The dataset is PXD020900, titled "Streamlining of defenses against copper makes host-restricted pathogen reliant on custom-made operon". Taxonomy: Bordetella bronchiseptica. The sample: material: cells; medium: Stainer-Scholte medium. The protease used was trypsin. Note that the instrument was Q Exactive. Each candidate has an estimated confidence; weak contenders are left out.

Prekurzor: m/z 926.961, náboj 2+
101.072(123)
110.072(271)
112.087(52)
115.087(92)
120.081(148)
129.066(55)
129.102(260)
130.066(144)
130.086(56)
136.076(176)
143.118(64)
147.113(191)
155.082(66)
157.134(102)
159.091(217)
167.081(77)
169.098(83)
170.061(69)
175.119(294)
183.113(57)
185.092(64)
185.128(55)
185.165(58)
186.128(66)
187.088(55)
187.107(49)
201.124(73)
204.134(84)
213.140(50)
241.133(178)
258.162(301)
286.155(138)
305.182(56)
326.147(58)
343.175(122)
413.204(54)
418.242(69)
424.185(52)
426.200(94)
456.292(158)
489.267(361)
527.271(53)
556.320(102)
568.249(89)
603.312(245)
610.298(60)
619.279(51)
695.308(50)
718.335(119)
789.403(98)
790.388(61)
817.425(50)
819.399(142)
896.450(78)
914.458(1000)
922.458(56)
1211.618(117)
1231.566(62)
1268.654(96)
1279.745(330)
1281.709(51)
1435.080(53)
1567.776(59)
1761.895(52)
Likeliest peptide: WVGAGNGPSIPVDNPSTGK
Assignment confidence: 0.99
Not ruled out: none close
Chemical formula: C81H125N23O27; Theoretical neutral mass: 1851.9115 Da; Matched intensity: 55%; Backbone bonds with an ion: 11 of 18; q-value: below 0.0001; Source protein: Succinate-semialdehyde dehydrogenase [NAD(P)+] (L490_1587, A0ABR4RCX0); Residues: 24-42; Order taken from the database: W1-V2, A4-N6, P8-I10, P11-V12, P15-S16
Assigned peaks:
ion	m/z
y1	147.113
y2	204.134
y3	305.182
y5	489.267
y6	603.312
y7	718.335
y9	914.458
y12	1211.618
y13	1268.654
y17	1567.776
b2	286.155
b3	343.175
y1-H2O	129.102
y1-NH3	130.086
y2-NH3	187.107
y9-H2O	896.450
b6-NH3	568.249
a2	258.162
int. GA-CO	101.072
int. GA	129.066
int. GP	155.082
int. PS-H2O	167.081
int. SI-H2O	183.113
int. PS	185.092
int. SI	201.124
int. GNGP	326.147
int. PVDN	426.200
immonium W	159.091